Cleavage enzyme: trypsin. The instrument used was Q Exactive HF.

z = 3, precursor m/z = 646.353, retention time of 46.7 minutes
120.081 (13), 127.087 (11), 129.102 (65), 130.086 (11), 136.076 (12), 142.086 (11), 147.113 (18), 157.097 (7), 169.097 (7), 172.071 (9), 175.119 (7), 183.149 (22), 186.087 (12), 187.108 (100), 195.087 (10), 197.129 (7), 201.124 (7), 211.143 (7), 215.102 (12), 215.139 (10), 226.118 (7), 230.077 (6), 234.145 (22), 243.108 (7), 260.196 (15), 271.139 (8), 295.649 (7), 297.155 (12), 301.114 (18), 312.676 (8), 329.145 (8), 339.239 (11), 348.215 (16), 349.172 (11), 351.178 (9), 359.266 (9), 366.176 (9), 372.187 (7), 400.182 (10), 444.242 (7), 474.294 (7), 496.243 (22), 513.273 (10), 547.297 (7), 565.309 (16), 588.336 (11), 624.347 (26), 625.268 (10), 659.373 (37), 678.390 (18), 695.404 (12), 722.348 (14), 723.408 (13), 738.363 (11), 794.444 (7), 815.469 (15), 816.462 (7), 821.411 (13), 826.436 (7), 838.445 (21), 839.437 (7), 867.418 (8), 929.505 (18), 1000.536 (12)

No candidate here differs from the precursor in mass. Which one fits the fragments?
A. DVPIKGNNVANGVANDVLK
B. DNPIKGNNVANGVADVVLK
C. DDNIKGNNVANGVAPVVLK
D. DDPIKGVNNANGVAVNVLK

A = DVPIKGNNVANGVANDVLK. Matching the b and y ions to the spectrum gives 12 for A, 5 for B, 4 for C and 4 for D.

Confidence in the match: 0.99
Annotated peaks:
147.113	y1
260.196	y2
359.266	y3
474.294	y4
588.336	y5
659.373	y6
815.469	y8
929.505	y9
1000.536	y10
215.102	b2
838.445	b8
839.437	b17^2
129.102	y1-H2O
130.086	y1-NH3
821.411	b8-NH3
187.108	a2
243.108	internal ANG
271.139	internal NGV
301.114	internal AND
329.145	internal NDV
339.239	internal PIK
400.182	internal VAND
624.347	internal PIKGNN